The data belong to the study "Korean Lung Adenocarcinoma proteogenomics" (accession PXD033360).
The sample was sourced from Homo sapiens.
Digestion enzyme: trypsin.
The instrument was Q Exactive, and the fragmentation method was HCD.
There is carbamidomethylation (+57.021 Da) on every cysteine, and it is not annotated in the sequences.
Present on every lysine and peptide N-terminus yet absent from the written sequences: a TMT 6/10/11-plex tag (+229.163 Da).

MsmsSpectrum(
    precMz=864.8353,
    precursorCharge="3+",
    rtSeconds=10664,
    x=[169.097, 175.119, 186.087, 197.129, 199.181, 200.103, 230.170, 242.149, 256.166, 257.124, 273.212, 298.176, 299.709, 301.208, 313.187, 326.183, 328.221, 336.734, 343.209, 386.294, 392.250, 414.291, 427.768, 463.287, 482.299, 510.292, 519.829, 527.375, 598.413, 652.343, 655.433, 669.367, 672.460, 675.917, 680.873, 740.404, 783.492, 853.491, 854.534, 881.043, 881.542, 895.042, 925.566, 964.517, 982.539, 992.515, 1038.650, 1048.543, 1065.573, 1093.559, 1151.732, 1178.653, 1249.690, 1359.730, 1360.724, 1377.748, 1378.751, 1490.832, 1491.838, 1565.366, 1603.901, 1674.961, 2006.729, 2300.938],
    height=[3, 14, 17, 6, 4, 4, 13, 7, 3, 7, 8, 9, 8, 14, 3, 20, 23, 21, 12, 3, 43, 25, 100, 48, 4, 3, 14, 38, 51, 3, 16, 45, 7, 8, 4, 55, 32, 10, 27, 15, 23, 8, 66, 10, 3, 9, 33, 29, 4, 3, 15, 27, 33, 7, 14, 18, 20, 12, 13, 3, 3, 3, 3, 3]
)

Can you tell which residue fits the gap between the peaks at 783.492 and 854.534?
With a residue mass of 71.037, alanine (A) matches the gap of 71.042.

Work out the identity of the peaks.
175.119	y1 +R
343.209	y3 +PA
669.367	y7
740.404	y8 +A
853.491	y9 +L
982.539	y10 +E
301.208	b1 +A
414.291	b2 +L
527.375	b3 +L
598.413	b4 +A
655.433	b5 +G
783.492	b6 +Q
854.534	b7 +A
925.566	b8 +A
1038.650	b9 +L
1151.732	b10 +L
326.183	y3-NH3
652.343	y7-NH3
964.517	y10-H2O
1065.573	y11-CH4SO
1178.653	y12-CH4SO
1249.690	y13-CH4SO
1377.748	y14-CH4SO
1490.832	y15-CH4SO
1674.961	y17-CH4SO
273.212	a1
386.294	a2
169.097	int AP
186.087	int GQ
200.103	int QA
242.149	int LQ
256.166	int AAL
257.124	int AGQ
313.187	int LQA
230.170	cleaved tag
1378.751	y14-CH4SO 13C
1491.838	y15-CH4SO 13C

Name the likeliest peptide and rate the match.
#1 ALLAGQAALLQALM[Oxidation]ELAPASAPAR - probable, 90%

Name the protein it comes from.
Protein HGH1 homolog (HGH1, Q9BTY7), residues 56 to 79.

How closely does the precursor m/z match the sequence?
The calculated value is m/z 864.8297, and the resulting error is +6.5 ppm.